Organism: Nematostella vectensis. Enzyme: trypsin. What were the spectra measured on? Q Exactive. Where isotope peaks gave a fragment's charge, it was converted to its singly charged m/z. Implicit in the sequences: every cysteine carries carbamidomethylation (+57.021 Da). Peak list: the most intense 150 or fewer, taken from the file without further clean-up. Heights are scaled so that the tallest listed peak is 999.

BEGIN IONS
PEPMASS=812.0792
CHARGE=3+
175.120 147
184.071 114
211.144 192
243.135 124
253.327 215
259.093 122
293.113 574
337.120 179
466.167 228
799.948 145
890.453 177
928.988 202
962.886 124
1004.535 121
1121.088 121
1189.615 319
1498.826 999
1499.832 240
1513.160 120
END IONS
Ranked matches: {"[+42.0106]-MYEIEEVPLVWIELKDETR": "90%"}
PTMs: acetylation on the N-terminus | Monoisotopic mass: 2433.2138 Da | Mass error: +0.8 ppm | Explained intensity: 74% | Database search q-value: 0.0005 | Neutral mass: 2433.216 Da | Stretches of unproven order: M1-Y2, I4-V7, P8-V10, W11-I12, E13-T18
Ion assignments: 175.12 -> y1; 211.14 -> internal PL; 243.14 -> internal EI; 259.09 -> internal EE; 293.11 -> internal YE; 337.12 -> b2; 466.17 -> b3; 890.45 -> y7; 1189.62 -> y9; 1498.83 -> y12; 1499.83 -> y12 M+1